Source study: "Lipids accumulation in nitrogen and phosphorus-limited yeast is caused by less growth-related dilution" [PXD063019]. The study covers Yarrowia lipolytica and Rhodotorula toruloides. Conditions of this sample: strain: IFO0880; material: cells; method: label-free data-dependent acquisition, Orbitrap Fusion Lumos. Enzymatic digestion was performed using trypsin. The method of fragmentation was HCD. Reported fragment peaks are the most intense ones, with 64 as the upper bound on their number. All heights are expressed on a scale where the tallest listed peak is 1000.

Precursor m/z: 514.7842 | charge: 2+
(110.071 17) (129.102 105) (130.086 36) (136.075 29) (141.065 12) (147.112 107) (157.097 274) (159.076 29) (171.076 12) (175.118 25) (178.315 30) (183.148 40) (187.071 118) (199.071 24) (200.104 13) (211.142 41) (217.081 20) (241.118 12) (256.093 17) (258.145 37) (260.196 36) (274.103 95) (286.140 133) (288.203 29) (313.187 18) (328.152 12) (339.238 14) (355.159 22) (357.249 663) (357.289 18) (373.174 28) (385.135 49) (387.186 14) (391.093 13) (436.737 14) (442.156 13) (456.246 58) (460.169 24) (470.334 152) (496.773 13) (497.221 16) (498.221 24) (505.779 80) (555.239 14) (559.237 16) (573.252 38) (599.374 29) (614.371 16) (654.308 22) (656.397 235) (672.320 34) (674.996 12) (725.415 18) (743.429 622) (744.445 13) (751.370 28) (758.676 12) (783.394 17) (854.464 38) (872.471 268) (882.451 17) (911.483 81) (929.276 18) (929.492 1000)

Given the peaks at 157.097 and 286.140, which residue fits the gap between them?
The gap amounts to 129.043; the matching residue is glutamate (E) at residue mass 129.043.

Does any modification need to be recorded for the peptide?
No modifications to list.

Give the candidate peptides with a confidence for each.
VGESGEIPIK
Posterior probability: 99%

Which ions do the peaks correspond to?
129.102 a2, 130.086 y1-NH3, 147.112 y1, 157.097 b2, 159.076 internal-GE-CO, 183.148 internal-IP-CO, 187.071 internal-GE, 199.071 internal-ES-H2O, 211.142 internal-IP, 217.081 internal-ES, 256.093 internal-GES-H2O, 258.145 a3, 260.196 y2, 274.103 internal-GES, 286.140 b3, 339.238 y3-H2O, 355.159 b4-H2O, 357.249 y3, 373.174 b4, 387.186 internal-SGEI, 436.737 y8++, 456.246 y9-H2O++, 470.334 y4, 505.779 parent-H2O++, 559.237 b6, 599.374 y5, 654.308 b7-H2O, 656.397 y6, 672.320 b7, 725.415 y7-H2O, 743.429 y7, 854.464 y8-H2O, 872.471 y8, 882.451 b9, 911.483 y9-H2O, 929.492 y9